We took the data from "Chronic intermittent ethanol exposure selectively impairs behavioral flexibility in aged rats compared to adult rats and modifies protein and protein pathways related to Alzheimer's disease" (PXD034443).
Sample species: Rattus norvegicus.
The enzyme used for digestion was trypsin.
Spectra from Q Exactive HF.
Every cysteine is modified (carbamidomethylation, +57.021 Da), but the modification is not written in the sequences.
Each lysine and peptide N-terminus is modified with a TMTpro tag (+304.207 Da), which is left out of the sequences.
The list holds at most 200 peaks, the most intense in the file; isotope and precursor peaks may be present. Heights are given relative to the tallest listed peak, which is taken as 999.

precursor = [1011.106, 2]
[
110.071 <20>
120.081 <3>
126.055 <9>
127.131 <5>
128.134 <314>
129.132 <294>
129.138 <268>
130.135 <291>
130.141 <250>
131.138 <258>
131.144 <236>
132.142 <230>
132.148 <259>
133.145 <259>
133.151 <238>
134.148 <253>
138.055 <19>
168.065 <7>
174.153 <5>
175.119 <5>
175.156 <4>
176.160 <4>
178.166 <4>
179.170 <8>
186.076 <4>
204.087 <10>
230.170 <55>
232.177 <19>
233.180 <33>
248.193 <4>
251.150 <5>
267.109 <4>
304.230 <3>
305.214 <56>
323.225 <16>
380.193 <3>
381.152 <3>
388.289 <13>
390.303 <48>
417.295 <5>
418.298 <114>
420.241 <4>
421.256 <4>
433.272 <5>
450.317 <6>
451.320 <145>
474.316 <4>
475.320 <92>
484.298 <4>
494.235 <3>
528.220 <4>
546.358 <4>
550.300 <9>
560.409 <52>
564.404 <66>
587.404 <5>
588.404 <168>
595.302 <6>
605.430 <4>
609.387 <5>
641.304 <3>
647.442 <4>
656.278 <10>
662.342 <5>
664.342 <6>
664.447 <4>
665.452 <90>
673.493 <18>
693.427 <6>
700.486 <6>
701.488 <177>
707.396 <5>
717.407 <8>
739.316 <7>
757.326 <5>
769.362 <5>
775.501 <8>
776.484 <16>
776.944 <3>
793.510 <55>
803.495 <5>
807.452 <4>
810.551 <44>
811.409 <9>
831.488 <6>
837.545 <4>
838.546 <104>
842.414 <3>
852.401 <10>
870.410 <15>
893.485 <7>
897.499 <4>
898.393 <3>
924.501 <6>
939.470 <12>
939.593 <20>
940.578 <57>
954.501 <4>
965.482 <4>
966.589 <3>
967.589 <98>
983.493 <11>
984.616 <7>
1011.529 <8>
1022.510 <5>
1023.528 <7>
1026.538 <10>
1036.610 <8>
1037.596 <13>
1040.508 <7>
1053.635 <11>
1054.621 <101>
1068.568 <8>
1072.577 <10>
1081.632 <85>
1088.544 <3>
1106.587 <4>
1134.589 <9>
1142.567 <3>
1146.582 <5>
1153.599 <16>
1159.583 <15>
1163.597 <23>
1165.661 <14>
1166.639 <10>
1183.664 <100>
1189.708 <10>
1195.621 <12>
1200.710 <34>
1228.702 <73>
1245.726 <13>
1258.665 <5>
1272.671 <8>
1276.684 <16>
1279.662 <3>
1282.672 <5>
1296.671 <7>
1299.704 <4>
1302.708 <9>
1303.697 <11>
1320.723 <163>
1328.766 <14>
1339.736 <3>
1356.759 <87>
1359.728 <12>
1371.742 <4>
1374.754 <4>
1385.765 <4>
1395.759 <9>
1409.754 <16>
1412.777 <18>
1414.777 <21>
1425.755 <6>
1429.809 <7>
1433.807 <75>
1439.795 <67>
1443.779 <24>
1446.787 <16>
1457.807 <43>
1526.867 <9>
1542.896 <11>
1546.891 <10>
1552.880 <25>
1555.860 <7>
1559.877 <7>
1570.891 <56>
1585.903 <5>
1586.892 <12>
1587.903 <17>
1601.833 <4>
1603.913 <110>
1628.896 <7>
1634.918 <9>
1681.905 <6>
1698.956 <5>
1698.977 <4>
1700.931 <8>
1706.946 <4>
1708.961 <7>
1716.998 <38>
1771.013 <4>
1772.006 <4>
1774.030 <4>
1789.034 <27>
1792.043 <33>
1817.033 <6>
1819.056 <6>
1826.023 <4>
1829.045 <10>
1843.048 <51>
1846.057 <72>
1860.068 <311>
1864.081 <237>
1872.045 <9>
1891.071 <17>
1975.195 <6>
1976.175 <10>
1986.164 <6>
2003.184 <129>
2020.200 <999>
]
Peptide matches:
1) IGILHENFQTLK (confidence 99%)
Mods: only the fixed ones
Calculated mass: 2020.1966 Da
Matched intensity: 67%
Backbone bonds with an ion: 11 of 11
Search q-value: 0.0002
Source protein: Cytoplasmic dynein 1 light intermediate chain 1 (Dync1li1, Q9QXU8)
Location: 333-344
Species: Rattus norvegicus
Observed mass: 2020.197 Da
Ion assignments: 110.071: Imm-H; 120.081: Imm-F; 127.131: reporter ion; 128.134: reporter ion; 129.132: reporter ion; 129.138: reporter ion; 130.135: reporter ion; 130.141: reporter ion; 131.138: reporter ion; 131.144: reporter ion; 132.142: reporter ion; 132.148: reporter ion; 133.145: reporter ion; 133.151: reporter ion; 134.148: reporter ion; 251.150: int. LH; 267.109: int. HE; 305.214: whole tag; 380.193: int. LHE; 381.152: int. HEN; 390.303: a(1); 418.298: b(1); 421.256: int. GILH; 451.320: y(1); 475.320: b(2); 484.298: b(6)^2; 494.235: int. LHEN; 528.220: int. HENF; 560.409: a(3); 564.404: y(2); 588.404: b(3); 647.442: y(3)-H2O; 665.452: y(3); 673.493: a(4); 701.488: b(4); 717.407: y(9)^2; 775.501: y(4)-H2O; 776.484: y(4)-NH3; 776.944: b(11)-H2O^2; 793.510: y(4); 810.551: a(5); 838.546: b(5); 939.593: a(6); 940.578: y(5); 967.589: b(6); 1036.610: y(6)-H2O; 1037.596: y(6)-NH3; 1053.635: a(7); 1054.621: y(6); 1081.632: b(7); 1165.661: y(7)-H2O; 1166.639: y(7)-NH3; 1183.664: y(7); 1200.710: a(8); 1228.702: b(8); 1302.708: y(8)-H2O; 1303.697: y(8)-NH3; 1320.723: y(8); 1328.766: a(9); 1339.736: b(9)-NH3; 1356.759: b(9); 1429.809: a(10); 1433.807: y(9); 1439.795: b(10)-H2O; 1457.807: b(10); 1542.896: a(11); 1546.891: y(10); 1552.880: b(11)-H2O; 1570.891: b(11); 1585.903: y(11)-H2O; 1586.892: y(11)-NH3; 1587.903: y(11)-NH3 isotope; 1603.913: y(11)